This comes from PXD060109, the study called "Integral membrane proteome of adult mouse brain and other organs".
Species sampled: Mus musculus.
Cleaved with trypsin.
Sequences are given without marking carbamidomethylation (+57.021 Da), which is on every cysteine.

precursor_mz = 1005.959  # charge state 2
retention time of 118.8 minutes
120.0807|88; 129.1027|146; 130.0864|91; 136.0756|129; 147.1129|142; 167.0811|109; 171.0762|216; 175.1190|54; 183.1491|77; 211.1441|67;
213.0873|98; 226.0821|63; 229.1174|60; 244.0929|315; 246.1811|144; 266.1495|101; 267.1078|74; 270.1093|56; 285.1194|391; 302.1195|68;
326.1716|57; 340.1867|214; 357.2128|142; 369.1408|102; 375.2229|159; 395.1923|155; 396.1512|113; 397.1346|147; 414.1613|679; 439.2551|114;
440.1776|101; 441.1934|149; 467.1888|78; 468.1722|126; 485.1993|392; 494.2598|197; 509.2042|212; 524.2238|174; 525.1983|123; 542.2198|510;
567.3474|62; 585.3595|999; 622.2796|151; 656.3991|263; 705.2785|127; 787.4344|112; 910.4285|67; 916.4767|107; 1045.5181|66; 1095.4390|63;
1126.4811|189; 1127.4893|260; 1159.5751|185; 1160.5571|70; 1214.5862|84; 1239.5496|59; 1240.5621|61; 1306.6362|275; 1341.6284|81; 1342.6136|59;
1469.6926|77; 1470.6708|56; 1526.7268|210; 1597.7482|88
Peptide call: (fo)-AANEAGYFNEEMAPIEVK
Estimated probability: 0.75
Observed mass: 2009.903 Da
Fragment ions: 585.36 (y5), 414.16 (b4), 542.22 (b6), 485.20 (b5), 285.12 (b3), 244.09 (int. NE), 1306.64 (y11), 656.40 (y6), 171.08 (b2), 340.19 (int. PIE), 1526.73 (y13), 1159.58 (y10), 375.22 (y3), 397.13 (b4-NH3), 129.10 (y1-H2O), 246.18 (y2), 357.21 (y3-H2O), 147.11 (y1), 136.08 (imm(Y)), 705.28 (b7), 468.17 (b5-NH3), 525.20 (b6-NH3), 439.26 (int. PIEV), 396.15 (b4-H2O), 787.43 (y7), 916.48 (y8), 130.09 (y1-NH3), 1597.75 (y14), 120.08 (imm(F)), 467.19 (b5-H2O), 183.15 (int. PI-CO), 1469.69 (y12), 267.11 (b3-H2O), 211.14 (int. PI), 1045.52 (y9), 226.08 (int. NE-H2O), 1095.44 (b10), 567.35 (y5-H2O), 229.12 (int. EV)